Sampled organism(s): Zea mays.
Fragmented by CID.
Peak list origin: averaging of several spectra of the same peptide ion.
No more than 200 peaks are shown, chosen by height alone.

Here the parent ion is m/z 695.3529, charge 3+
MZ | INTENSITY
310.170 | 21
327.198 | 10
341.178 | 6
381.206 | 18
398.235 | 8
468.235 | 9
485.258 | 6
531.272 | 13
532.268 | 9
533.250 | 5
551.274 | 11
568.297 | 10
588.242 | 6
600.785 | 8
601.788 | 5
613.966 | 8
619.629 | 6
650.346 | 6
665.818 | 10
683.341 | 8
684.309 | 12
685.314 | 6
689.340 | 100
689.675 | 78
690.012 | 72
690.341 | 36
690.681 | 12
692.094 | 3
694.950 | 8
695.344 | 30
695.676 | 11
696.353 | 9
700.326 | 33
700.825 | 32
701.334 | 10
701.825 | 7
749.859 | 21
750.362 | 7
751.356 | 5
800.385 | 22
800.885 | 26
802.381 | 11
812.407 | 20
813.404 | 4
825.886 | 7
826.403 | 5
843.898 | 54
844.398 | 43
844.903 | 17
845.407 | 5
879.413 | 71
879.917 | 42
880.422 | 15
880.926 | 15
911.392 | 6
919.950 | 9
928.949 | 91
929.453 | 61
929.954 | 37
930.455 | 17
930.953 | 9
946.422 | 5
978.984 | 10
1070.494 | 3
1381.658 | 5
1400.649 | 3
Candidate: QVVASTVAEC[Carbamidomethyl]ARPPSPGETK
Match confidence: probable
Elemental formula: C87H146N26O31S
Monoisotopic mass: 2083.0368 Da
Cleavages seen: 8 of 19
Ions assigned:
310.170 b3-NH3
327.198 b3
381.206 b4-NH3
398.235 b4
468.235 b5-NH3
485.258 b5
531.272 y5
532.268 y5 13C
568.297 b6-H2O
619.629 y18³⁺
689.340 precursor-H2O³⁺
689.675 precursor-H2O³⁺ 13C
690.012 precursor-H2O³⁺ 13C2
690.341 precursor-H2O³⁺ 13C3
695.344 precursor³⁺
695.676 precursor³⁺ 13C
700.326 y13²⁺
700.825 y13²⁺ 13C
701.334 y13²⁺ 13C2
701.825 y13²⁺ 13C3
749.859 y14²⁺
750.362 y14²⁺ 13C
800.385 y15²⁺
800.885 y15²⁺ 13C
812.407 y8
813.404 y8 13C
843.898 y16²⁺
844.398 y16²⁺ 13C
844.903 y16²⁺ 13C2
845.407 y16²⁺ 13C3
879.413 y17²⁺
879.917 y17²⁺ 13C
880.422 y17²⁺ 13C2
880.926 y17²⁺ 13C3
919.950 y18-H2O²⁺
928.949 y18²⁺
929.453 y18²⁺ 13C
929.954 y18²⁺ 13C2
930.455 y18²⁺ 13C3